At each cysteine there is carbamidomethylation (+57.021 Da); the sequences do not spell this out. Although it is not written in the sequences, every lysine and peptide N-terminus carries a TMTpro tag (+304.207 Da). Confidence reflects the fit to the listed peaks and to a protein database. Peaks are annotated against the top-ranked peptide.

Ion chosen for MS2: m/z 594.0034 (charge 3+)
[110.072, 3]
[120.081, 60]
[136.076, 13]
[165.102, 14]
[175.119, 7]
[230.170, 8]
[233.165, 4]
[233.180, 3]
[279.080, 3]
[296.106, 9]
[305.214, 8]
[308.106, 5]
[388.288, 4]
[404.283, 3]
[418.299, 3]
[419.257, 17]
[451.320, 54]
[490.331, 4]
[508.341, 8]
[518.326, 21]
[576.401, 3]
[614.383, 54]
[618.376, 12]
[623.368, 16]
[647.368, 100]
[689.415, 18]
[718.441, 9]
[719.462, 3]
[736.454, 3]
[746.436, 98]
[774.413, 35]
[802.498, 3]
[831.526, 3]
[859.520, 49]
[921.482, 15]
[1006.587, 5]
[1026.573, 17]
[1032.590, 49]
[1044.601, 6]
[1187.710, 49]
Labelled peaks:
* 451.320 = y1
* 614.383 = y2
* 774.413 = y3
* 921.482 = y4
* 419.257 = b1
* 518.326 = b2
* 647.368 = b3
* 746.436 = b4
* 859.520 = b5
* 1006.587 = b6
* 490.331 = a2
* 718.441 = a4
* 831.526 = a5
* 308.106 = internal FC
* 120.081 = Imm-F
* 136.076 = Imm-Y
* 305.214 = whole tag
Plausible peptides:
1. NVEVLFCYK: 99%
Modified residues: only the fixed ones
Theoretical neutral mass: 1778.9886 Da
Intensity explained: 69%
Bonds covered: 8 of 8
Protein: Heat shock protein 75 kDa, mitochondrial isoform X2 (TRAP1, A0A9F2RC40)
Position in protein: 359-367
Organism: Python bivittatus
Neutral mass: 1778.988 Da
Residues whose order the peaks leave open: none

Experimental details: The sample material stems from Python bivittatus. Experimental condition: material: heart ventricle tissue; mixed: pooled feeding timepoints (TMT multiplex). Proteins were digested with trypsin. The measurements were made on Q Exactive HF-X. Fragment peaks have been charge-reduced to 1+ wherever their charge could be determined.